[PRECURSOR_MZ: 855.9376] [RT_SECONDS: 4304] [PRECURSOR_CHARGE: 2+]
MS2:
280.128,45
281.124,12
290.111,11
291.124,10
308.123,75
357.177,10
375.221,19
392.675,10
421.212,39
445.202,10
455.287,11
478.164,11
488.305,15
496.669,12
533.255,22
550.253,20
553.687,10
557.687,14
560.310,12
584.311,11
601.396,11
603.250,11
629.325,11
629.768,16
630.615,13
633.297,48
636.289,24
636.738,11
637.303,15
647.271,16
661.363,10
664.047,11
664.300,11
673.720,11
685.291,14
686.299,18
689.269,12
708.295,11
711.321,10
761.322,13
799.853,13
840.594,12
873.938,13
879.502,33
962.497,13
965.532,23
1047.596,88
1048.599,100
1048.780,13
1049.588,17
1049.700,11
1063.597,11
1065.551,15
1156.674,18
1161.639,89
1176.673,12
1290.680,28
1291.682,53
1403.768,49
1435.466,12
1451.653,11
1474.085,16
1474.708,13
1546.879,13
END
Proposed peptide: (cam)-SYLENPAFMLLDLK (0.70)
Annotation: 375.221 = y3, 488.305 = y4, 601.396 = y5, 879.502 = y7, 1047.596 = y9, 1161.639 = y10, 1290.680 = y11, 1403.768 = y12, 308.123 = b2, 421.212 = b3, 550.253 = b4, 664.300 = b5, 290.111 = b2-H2O, 647.271 = b5-NH3, 280.128 = a2, 357.177 = LEN internal, 455.287 = LLDL internal, 1048.599 = y9 isotope

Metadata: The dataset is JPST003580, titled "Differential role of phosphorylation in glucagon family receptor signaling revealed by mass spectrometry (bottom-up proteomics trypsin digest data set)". Material from Homo sapiens was analysed. Experimental condition: strain: FreeStyle 293-F; material: cells; treatment: vehicle (DMSO); time: 10 min. Protease used: trypsin.